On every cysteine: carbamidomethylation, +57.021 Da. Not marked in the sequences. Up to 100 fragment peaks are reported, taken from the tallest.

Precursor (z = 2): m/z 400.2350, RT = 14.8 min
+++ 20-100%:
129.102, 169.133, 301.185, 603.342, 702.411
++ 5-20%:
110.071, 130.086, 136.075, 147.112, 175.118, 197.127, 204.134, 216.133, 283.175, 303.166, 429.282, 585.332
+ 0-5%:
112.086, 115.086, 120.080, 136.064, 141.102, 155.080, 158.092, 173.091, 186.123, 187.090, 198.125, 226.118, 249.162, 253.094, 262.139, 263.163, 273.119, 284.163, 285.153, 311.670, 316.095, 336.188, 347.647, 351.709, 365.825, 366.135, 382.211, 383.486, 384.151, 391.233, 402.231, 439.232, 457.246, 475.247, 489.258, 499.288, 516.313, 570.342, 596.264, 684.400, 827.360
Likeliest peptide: PVSSKPGK, near certain, 99%
PTMs: none; Chemical formula: C35H62N10O11; Calculated monoisotopic mass: 798.4600 Da; Share of listed intensity explained: 83%; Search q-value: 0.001; Source protein: Replication factor C subunit 1 (RFC1, P35251); Location: 90-97; Protein's organism: Homo sapiens; Specificity: one end was not made by the enzyme
Peak identities: 129.10 (y1-H2O+); 130.09 (y1-NH3+); 147.11 (y1+); 155.08 (internal PG); 169.13 (a2+); 186.12 (y2-H2O+); 197.13 (b2+); 198.13 (internal SK-H2O); 204.13 (y2+); 216.13 (internal SK); 283.18 (y3-H2O+); 284.16 (b3+); 285.15 (internal SSK-H2O); 301.19 (y3+); 303.17 (internal SSK); 351.71 (y7++); 391.23 (prec-H2O++); 402.23 (internal VSSK); 429.28 (y4+); 499.29 (b5+); 516.31 (y5+); 585.33 (y6-H2O+); 603.34 (y6+); 684.40 (y7-H2O+); 702.41 (y7+)

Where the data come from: The analysed material came from Homo sapiens. Sample details: strain: A549; material: cell lysate immunoprecipitate; genotype: FGFR3 overexpression; extract: anti-FLAG immunoprecipitation. Proteins were proteolysed with trypsin. The instrument in this experiment was Orbitrap Exploris 480; ions were fragmented by HCD.